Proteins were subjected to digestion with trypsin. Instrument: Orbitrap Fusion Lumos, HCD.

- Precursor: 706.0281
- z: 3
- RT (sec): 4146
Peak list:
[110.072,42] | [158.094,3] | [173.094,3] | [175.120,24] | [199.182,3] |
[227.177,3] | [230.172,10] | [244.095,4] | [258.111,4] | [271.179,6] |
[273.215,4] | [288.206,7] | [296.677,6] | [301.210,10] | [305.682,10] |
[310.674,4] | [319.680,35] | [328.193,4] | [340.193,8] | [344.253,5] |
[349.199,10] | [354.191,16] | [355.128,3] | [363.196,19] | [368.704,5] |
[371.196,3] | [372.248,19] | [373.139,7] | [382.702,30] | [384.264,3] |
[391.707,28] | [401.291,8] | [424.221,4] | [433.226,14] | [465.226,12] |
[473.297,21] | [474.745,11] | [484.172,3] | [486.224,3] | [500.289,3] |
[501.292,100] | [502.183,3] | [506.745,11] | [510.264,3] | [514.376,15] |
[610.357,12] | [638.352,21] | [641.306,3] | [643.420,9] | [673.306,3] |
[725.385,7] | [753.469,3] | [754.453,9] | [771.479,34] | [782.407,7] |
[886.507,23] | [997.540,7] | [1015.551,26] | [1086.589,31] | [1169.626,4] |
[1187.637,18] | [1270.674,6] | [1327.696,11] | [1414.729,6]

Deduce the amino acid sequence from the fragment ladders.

For precursor m/z 706.0281 and charge 3+: neutral mass 2115.062 Da.

y ladder from the C-terminus, baseline water + proton = 19.018:
y1 175.120: +156.102 = R
y2 288.206: +113.086 = L/I
y3 401.291: +113.085 = L/I
y4 514.376: +113.085 = L/I
y5 643.420: +129.044 = E
y6 771.479: +128.059 = Q
y7 886.507: +115.028 = D
y8 1015.551: +129.044 = E
y9 1086.589: +71.038 = A
y10 1187.637: +101.048 = T
Spacing between the final y ion and MH+: 928.43 = a gap (residues unknown)

With a proton (1.007) as the starting point, the b ladder from the N-terminus reads:
b1 301.210: +300.203 = A with the terminal +229.16
b2 372.248: +71.038 = A
b3 501.292: +129.044 = E
b4 638.352: +137.060 = H
b5 725.385: +87.033 = S
b6 782.407: +57.022 = G

Given the precursor mass, the b ion at 782.407 and the y ion at 1187.637 break bonds that are 147.03 apart: M(+15.99)

The matching sequence is [TMT6plex]-AAEHSGM[Oxidation]TAEDQELLLR, which has a calculated mass of 2115.047 Da. Note that the steps do not separate L from I.

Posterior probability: 99%
What each peak is:
ion	m/z
y_1	175.120
y_2	288.206
y_3	401.291
y_4	514.376
y_5	643.420
y_6	771.479
y_7	886.507
y_8	1015.551
y_9	1086.589
y_10	1187.637
b_1	301.210
b_2	372.248
b_3	501.292
b_4	638.352
b_4^2	319.680
b_5	725.385
b_5^2	363.196
b_6	782.407
b_6^2	391.707
b_7^2	465.226
b_11^2	673.306
y_1-NH3	158.094
y_2-NH3	271.179
y_3-NH3	384.264
y_6-H2O	753.469
y_6-NH3	754.453
y_8-H2O	997.540
y_10-H2O	1169.626
y_11-CH4SO	1270.674
y_12-CH4SO	1327.696
y_13-CH4SO	1414.729
b_4-H2O^2	310.674
b_5-H2O^2	354.191
b_6-H2O^2	382.702
b_8-H2O^2	506.745
a_1	273.215
a_2	344.253
a_3	473.297
a_4	610.357
TA internal	173.094
LL-CO internal	199.182
LL internal	227.177
DQ internal	244.095
QE internal	258.111
EDQ-H2O internal	355.128
QEL internal	371.196
EDQ internal	373.139
DQEL internal	486.224
EDQE internal	502.183
H immonium	110.072
cleaved tag	230.172